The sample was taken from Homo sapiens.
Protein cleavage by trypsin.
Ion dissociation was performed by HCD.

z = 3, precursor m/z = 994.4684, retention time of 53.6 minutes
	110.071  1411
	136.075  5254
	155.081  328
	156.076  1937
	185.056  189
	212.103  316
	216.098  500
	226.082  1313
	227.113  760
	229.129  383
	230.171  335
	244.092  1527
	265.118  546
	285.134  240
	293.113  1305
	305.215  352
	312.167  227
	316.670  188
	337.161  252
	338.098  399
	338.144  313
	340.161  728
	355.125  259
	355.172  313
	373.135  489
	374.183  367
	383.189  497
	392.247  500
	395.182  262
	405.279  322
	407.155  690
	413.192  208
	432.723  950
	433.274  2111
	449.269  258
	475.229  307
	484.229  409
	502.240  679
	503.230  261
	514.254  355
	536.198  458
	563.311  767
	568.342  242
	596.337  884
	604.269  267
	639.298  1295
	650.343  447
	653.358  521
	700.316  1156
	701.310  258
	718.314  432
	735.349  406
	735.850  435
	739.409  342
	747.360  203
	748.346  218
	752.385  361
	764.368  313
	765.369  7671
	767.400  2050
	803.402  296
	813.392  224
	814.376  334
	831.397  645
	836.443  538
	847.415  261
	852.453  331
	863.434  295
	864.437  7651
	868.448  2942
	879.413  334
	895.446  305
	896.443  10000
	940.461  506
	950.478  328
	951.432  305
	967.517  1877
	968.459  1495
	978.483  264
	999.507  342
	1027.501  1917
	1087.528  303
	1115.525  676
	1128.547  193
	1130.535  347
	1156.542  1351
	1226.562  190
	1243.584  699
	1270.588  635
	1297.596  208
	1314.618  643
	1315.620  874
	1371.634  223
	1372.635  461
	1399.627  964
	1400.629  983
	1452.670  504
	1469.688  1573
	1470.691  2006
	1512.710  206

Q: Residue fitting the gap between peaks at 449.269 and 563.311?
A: The interval measures 114.042 and matches asparagine (N), residue mass 114.043.

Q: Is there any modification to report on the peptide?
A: Yes: a TMTpro tag on the N-terminus.

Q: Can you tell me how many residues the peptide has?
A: The peptide is 24 residues long.

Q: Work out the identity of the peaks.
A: y1 +H 156.08, y2 +A 227.11, y3 +Q 355.17, y4 +F 502.24, y5 +H 639.30, y6 +L 752.39, y9 +YTN 1130.54, y11 +GQ 1315.62, y12 +G 1372.64, y13 +P 1469.69, y13^2+ 735.35, b1 +[TMTpro]-S 392.25, b2 +G 449.27, b3 +N 563.31, b4 +S 650.34, b5 +D 765.37, b6 +V 864.44, b7 +Y 1027.50, b8 +E 1156.54, b9 +N 1270.59, b10 +E 1399.63, b11 +I 1512.71, y3-H2O 337.16, y3-NH3 338.14, y4-H2O 484.23, y11-H2O 1297.60, y13-NH3 1452.67, b5-H2O 747.36, b5-NH3 748.35, b6-NH3 847.42, a6 836.44, a7 999.51, a8 1128.55, a10 1371.63, internal-PG 155.08, internal-PGG 212.10, internal-TN 216.10, internal-EN-H2O 226.08, internal-EN 244.09, internal-YT 265.12, internal-HF 285.13, internal-YE 293.11, internal-PGGQ 340.16, internal-ENE-H2O 355.13, internal-ENE 373.14, internal-YEN 407.16, internal-HFQ 413.19, internal-YENE 536.20, internal-PGGQYT 604.27, immonium H 110.07, immonium Y 136.08, whole tag 305.22, y13^2+ 13C 735.85, b10 13C 1400.63, y13 13C 1470.69

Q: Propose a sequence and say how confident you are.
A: [TMTpro]-SGNSDVYENEIPGGQYTNLHFQAH
How sure: very high, 99%
Alternative assignments: none

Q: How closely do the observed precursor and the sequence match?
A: The theoretical m/z is 994.4710, which gives an error of -2.6 ppm.

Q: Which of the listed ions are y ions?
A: y1, y2, y3, y4, y5, y6, y9, y11, y12 and y13.